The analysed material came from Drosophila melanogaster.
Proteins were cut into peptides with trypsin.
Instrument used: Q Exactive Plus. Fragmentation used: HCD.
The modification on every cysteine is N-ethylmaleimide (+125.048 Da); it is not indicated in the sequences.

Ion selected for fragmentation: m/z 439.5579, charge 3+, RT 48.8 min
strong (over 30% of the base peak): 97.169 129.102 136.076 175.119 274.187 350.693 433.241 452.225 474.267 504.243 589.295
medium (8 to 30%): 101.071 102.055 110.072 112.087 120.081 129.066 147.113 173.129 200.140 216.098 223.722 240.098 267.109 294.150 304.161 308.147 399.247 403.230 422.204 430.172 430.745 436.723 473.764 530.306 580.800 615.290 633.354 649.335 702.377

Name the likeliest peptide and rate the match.
GKEHYIDAEVR, 99%

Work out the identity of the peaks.
| m/z | ion |
|---|---|
| 102.055 | immonium E |
| 110.072 | immonium H |
| 112.087 | immonium R-NH3 |
| 136.076 | immonium Y |
| 175.119 | y1 |
| 267.109 | int EH |
| 274.187 | y2 |
| 308.147 | b5++ |
| 403.230 | y3 |
| 422.204 | b7++ |
| 430.172 | int EHY |
| 452.225 | b4 |
| 474.267 | y4 |
| 589.295 | y5 |
| 615.290 | b5 |
| 702.377 | y6 |

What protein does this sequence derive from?
Serine/threonine-protein kinase CG17528 (CG17528, Q7PLI7), residues 515 to 525.

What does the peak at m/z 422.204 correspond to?
The peak at m/z 422.204 is the ion b7++, which here means the first 7 residues (GKEHYID), charge 2+.